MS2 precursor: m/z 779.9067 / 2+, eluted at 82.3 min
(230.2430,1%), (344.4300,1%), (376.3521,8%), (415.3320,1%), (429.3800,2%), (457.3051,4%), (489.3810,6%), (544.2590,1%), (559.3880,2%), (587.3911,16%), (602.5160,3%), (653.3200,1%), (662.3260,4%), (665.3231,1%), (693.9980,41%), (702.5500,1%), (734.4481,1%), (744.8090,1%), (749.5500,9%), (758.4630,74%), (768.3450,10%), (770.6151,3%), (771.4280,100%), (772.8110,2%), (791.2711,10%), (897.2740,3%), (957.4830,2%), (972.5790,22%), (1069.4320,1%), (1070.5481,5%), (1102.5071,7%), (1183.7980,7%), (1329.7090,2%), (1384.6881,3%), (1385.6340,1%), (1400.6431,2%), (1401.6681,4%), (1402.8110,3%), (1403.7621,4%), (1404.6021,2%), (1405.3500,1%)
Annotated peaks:
b3	457.3051
y5	662.3260
y9	1102.5071
b11	1384.6881
Top hit: [TMT6plex]-GGLPVDEATWER
Confidence in the match: 0.90
Other candidates: none in contention
PTMs: a TMT 6/10/11-plex tag on the N-terminus
Monoisotopic mass: 1557.7990 Da
Precursor error: -0.1 ppm
From protein: Tubulinyl-Tyr carboxypeptidase 1 (Vash1, Q8C1W1)
Location: 75-86
Observed mass: 1557.799 Da
Residues the ladder does not order: G1-L3, P4-E7, A8-E11

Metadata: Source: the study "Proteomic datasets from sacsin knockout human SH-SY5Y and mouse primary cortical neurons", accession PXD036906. The sample was obtained from Mus musculus. The digestion used trypsin. Tandem mass spectra were obtained by CID.